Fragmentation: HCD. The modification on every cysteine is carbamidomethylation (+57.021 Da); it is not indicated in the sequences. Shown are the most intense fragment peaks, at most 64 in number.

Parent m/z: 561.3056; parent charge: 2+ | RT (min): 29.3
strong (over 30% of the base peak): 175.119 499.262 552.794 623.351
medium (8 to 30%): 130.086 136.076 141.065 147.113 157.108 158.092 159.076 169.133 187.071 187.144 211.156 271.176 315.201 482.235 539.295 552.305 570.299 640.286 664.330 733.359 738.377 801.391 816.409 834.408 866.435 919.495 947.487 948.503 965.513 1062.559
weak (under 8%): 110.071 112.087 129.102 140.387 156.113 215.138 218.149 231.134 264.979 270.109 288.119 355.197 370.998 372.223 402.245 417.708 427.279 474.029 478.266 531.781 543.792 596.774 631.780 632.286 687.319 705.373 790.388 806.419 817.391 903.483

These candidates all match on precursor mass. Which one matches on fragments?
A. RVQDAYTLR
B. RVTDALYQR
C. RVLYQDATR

A, which is RVQDAYTLR.

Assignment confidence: near certain, 99%
Fragment annotation:
y1	175.119
y5	623.351
y6	738.377
y7	866.435
y8	965.513
b4	499.262
b5	570.299
b6	733.359
b7	834.408
b7²⁺	417.708
b8	947.487
y1-H2O	157.108
y1-NH3	158.092
y2-NH3	271.176
y3-NH3	372.223
b4-NH3	482.235
a7	806.419
a8	919.495
prec-NH3²⁺	552.794
internal DA-CO	159.076
internal DA	187.071
internal TL-CO	187.144
internal TL	215.138
R-NH3 immonium	112.087
Y immonium	136.076